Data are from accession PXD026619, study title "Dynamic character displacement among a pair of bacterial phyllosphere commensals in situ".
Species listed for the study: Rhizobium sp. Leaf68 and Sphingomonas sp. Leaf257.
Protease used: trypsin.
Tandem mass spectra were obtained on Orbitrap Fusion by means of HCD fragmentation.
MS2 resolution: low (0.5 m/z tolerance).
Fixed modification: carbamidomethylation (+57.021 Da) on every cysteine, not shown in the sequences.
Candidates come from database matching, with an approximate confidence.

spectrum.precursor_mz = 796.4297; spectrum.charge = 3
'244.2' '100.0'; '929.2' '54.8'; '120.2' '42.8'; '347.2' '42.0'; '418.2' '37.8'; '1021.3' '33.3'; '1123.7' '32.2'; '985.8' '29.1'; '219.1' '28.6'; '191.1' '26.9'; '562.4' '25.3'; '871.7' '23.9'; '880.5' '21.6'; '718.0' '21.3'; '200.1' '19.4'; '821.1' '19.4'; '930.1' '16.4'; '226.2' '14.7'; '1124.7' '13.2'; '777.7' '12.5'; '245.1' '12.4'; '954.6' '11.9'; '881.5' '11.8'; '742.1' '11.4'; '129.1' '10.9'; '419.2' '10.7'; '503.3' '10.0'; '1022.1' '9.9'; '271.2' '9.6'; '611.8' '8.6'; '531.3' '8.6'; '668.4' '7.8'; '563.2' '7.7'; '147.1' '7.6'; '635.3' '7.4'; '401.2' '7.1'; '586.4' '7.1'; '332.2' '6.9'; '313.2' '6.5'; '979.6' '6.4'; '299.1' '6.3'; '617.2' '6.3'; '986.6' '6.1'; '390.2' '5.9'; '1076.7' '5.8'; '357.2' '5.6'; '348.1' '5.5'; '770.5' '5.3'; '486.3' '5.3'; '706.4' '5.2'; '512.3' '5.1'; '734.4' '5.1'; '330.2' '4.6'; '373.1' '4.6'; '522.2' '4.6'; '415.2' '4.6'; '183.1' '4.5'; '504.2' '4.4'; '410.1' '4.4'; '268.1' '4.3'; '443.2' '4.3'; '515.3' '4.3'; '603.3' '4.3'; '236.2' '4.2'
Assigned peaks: 147.1 is y1 +K, 244.2 is y2 +P, 515.3 is y4 +RD, 586.4 is y5 +A, 770.5 is y7 +AI, 1123.7 is y10 +PQQ, 562.4 is y10²⁺, 611.8 is y11²⁺ +V, 668.4 is y12²⁺ +L, 742.1 is y13²⁺ +F, 777.7 is y14²⁺ +A, 821.1 is y15²⁺ +S, 871.7 is y16²⁺ +T, 929.2 is y17²⁺ +D, 985.8 is y18²⁺ +I, 1021.3 is y19²⁺ +A, 219.1 is b2 +FA, 347.2 is b3 +Q, 418.2 is b4 +A, 531.3 is b5 +I, 129.1 is y1-H2O, 226.2 is y2-H2O, 880.5 is y8-H2O, 330.2 is b3-NH3, 401.2 is b4-NH3, 191.1 is a2, 390.2 is a4, 503.3 is a5, 120.2 is imm. F, 419.2 is b4 13C, 1124.7 is y10 13C
Proposed peptide: FAQAIDTSAFLVPQQAIARDPK - almost certain
Molecular formula: C108H171N29O32
Theoretical neutral mass: 2386.2645 Da
Protein: Efflux RND transporter periplasmic adaptor subunit (N4G62_15060, A0ABU5LUG2)
Precursor neutral mass: 2386.267 Da
Stretches of unproven order: F1-A2, P13-Q15, A16-I17, R19-D20